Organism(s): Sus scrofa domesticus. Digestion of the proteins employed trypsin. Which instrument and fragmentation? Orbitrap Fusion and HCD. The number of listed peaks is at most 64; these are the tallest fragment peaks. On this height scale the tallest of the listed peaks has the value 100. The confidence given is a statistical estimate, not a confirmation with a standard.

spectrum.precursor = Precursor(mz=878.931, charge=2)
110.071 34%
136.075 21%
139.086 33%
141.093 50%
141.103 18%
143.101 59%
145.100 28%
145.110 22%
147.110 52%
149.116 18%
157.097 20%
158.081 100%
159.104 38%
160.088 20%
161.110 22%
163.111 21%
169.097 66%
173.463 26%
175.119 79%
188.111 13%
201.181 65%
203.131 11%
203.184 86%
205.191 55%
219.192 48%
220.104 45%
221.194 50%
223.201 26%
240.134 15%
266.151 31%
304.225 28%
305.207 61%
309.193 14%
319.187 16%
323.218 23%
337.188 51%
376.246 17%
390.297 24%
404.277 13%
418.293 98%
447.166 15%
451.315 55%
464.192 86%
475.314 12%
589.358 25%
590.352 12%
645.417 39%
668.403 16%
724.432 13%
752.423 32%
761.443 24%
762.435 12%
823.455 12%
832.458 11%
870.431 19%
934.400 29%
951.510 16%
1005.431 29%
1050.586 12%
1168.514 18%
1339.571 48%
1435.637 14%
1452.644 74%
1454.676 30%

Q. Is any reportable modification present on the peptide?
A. Yes. Modification entry: an iTRAQ 8-plex tag on the N-terminus and carbamidomethylation on C11.

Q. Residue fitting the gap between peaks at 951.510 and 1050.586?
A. The observed gap, 99.076, agrees with the residue mass of valine (V), 99.068.

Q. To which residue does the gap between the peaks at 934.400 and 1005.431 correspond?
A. The interval measures 71.031 and matches alanine (A), residue mass 71.037.

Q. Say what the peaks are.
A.
| m/z | ion |
|---|---|
| 175.119 | y1 +R |
| 464.192 | y3 +C(+57.02)E |
| 934.400 | y8 |
| 1005.431 | y9 +A |
| 1168.514 | y10 +Y |
| 1339.571 | y12 +GN |
| 418.293 | b1 +(+304.21)-L |
| 475.314 | b2 +G |
| 589.358 | b3 +N |
| 752.423 | b4 +Y |
| 823.455 | b5 +A |
| 951.510 | b7 +GA |
| 1050.586 | b8 +V |
| 447.166 | y3-NH3 |
| 390.297 | a1 |
| 870.431 | parent-NH3++ |
| 136.075 | imm Y |

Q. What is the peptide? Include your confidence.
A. (+304.21)-LGNYAGAVQDC(+57.02)ER (99%)

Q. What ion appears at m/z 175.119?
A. m/z 175.119 is assigned as y1, that is, the last residue (R), charge 1+.

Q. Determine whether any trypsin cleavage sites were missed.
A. None.

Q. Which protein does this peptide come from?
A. Small glutamine-rich tetratricopeptide repeat-containing protein alpha (SGTA, A0A5G2QXK3), residues 145 to 157 (shared; other genes: 2).

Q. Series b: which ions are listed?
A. b1, b2, b3, b4, b5, b7 and b8.